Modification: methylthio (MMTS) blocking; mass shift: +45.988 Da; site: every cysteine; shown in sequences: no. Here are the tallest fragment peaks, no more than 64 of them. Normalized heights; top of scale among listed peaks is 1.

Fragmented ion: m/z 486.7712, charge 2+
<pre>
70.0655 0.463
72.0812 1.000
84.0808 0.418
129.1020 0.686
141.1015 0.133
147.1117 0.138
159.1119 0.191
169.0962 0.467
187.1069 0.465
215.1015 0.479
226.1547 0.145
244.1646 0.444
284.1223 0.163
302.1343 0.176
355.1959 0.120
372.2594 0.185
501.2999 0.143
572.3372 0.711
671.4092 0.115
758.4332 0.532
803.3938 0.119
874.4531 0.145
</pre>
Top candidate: VDSVAEKPK [99%]
Modifications: none | Formula: C42H73N11O15 | Error: -0.9 ppm | Bond coverage: 7 of 8 | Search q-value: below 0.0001 | Source protein: GID complex substrate-recognition subunit 4 (VID24, P38263) | Protein positions: 7-15
Annotated peaks:
| m/z | ion |
|---|---|
| 70.0655 | imm(P) |
| 72.0812 | imm(V) |
| 84.0808 | imm(K-NH3) |
| 129.1020 | y1-H2O |
| 147.1117 | y1 |
| 187.1069 | a2 |
| 215.1015 | b2 |
| 226.1547 | y2-H2O |
| 244.1646 | y2 |
| 284.1223 | b3-H2O |
| 302.1343 | b3 |
| 355.1959 | internal EKP |
| 372.2594 | y3 |
| 501.2999 | y4 |
| 572.3372 | y5 |
| 671.4092 | y6 |
| 758.4332 | y7 |

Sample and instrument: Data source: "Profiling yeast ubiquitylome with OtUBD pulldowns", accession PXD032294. The biological source of the sample is Saccharomyces cerevisiae. Yeast grown in YPD to mid-log phase and lysed by cryogrinding with NEM. Lysate was native or urea-denatured, then pulled down with OtUBD or control resin and eluted with glycine pH 2.5. Proteins were MMTS-alkylated, trypsin-digested and analysed by LC-MS/MS on a Q Exactive. The sample: material: whole cell lysate, affinity pulldown eluate; medium: YPD; time: mid-exponential phase. Protease used: trypsin. The instrument in this experiment was Q Exactive.